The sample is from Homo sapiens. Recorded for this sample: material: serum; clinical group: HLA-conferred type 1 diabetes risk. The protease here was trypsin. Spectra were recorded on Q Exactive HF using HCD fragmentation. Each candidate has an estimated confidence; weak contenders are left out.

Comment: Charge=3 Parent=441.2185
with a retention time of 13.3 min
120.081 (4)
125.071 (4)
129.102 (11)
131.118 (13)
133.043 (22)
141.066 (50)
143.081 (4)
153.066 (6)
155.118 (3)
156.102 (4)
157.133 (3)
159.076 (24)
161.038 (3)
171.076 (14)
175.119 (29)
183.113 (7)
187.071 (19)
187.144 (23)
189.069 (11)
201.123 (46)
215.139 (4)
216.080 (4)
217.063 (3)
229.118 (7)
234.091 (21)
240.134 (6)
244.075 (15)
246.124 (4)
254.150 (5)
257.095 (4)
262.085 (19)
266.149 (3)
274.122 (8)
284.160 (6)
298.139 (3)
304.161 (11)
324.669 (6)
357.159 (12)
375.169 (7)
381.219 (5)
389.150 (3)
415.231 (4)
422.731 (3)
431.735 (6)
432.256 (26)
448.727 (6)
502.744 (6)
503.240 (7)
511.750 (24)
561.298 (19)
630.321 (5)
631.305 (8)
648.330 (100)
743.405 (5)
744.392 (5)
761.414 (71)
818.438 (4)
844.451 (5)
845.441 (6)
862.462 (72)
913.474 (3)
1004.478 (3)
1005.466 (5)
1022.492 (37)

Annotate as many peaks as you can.
y1 +R (175.119) | y2 +E (304.161) | y3 +K (432.256) | y4 +E (561.298) | y5 +S (648.330) | y5++ (324.669) | y6 +L (761.414) | y7 +T (862.462) | y7++ (431.735) | y8 +C(cam) (1022.492) | y8++ (511.750) | b2 +AD (187.071) | y3-NH3 (415.231) | y5-H2O (630.321) | y5-NH3 (631.305) | y6-H2O (743.405) | y6-NH3 (744.392) | y7-H2O (844.451) | y7-NH3 (845.441) | y7-H2O++ (422.731) | y8-H2O (1004.478) | y8-NH3 (1005.466) | y8-H2O++ (502.744) | y8-NH3++ (503.240) | a2 (159.076) | internal LS-H2O (183.113) | internal TL-CO (187.144) | internal LS (201.123) | internal TL (215.139) | internal DI (229.118) | internal C(cam)T-CO (234.091) | internal C(cam)T-H2O (244.075) | internal C(cam)T (262.085) | internal IC(cam) (274.122) | internal IC(cam)T-H2O (357.159) | internal IC(cam)T (375.169) | internal DIC(cam) (389.150) | imm C(cam) (133.043)

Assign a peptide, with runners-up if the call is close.
ADIC(cam)TLSEKER (prob. 99%)